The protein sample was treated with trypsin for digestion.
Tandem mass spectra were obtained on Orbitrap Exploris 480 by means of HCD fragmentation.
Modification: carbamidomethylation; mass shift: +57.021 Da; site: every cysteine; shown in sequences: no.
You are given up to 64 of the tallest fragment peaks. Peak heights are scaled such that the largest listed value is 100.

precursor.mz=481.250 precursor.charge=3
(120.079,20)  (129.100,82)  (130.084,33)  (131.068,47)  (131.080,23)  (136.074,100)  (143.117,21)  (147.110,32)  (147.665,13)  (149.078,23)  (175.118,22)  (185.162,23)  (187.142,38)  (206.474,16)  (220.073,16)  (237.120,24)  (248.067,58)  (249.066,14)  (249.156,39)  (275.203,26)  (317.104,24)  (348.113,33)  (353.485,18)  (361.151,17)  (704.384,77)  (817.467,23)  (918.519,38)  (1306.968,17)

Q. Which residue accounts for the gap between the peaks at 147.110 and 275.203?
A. Peak-to-peak difference 128.093; matches lysine (K), residue mass 128.095.

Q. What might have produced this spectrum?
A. SCLYTISNDIKK - 99%

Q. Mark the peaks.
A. y_1-H2O (129.100), y_1-NH3 (130.084), imm(Y) (136.074), y_1 (147.110), a_2 (220.073), b_2 (248.067), y_2 (275.203), int. SND (317.104), b_3 (361.151), y_6 (704.384), y_7 (817.467), y_8 (918.519)

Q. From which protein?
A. Large ribosomal subunit protein bL20c (rpl20, P56794), residues 106 to 117.

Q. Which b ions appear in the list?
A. b2 and b3.